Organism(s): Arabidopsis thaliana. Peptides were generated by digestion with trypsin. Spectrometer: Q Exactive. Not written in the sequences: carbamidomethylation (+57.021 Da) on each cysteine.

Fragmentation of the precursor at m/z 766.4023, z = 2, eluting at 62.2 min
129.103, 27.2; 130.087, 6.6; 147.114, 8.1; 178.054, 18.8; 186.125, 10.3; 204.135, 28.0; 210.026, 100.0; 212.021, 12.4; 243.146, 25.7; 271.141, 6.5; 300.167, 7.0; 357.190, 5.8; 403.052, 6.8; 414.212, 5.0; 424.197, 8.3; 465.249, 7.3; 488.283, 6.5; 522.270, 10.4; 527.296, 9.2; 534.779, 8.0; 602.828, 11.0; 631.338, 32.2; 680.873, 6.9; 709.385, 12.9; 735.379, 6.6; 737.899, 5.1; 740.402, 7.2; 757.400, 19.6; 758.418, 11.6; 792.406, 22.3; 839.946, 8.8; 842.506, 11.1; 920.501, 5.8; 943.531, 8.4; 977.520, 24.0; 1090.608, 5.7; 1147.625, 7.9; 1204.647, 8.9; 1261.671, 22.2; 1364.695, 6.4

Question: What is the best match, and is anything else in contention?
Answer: {"GGGVGGGIGKGGGVGGGFGK": 0.99}

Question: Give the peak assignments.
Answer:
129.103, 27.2 [y1-H2O]; 130.087, 6.6 [y1-NH3]; 147.114, 8.1 [y1]; 178.054, 18.8 [none]; 186.125, 10.3 [y2-H2O]; 204.135, 28.0 [y2]; 210.026, 100.0 [none]; 212.021, 12.4 [none]; 243.146, 25.7 [a4]; 271.141, 6.5 [b4]; 300.167, 7.0 [internal GKGG]; 357.190, 5.8 [none]; 403.052, 6.8 [none]; 414.212, 5.0 [none]; 424.197, 8.3 [b7-H2O]; 465.249, 7.3 [y5]; 488.283, 6.5 [none]; 522.270, 10.4 [y6]; 527.296, 9.2 [none]; 534.779, 8.0 [none]; 602.828, 11.0 [y15++]; 631.338, 32.2 [y16++]; 680.873, 6.9 [y17++]; 709.385, 12.9 [y18++]; 735.379, 6.6 [y9]; 737.899, 5.1 [y19++]; 740.402, 7.2 [b10]; 757.400, 19.6 [precursor-H2O++]; 758.418, 11.6 [none]; 792.406, 22.3 [y10]; 839.946, 8.8 [none]; 842.506, 11.1 [none]; 920.501, 5.8 [y11]; 943.531, 8.4 [none]; 977.520, 24.0 [y12]; 1090.608, 5.7 [y13]; 1147.625, 7.9 [y14]; 1204.647, 8.9 [y15]; 1261.671, 22.2 [y16]; 1364.695, 6.4 [none]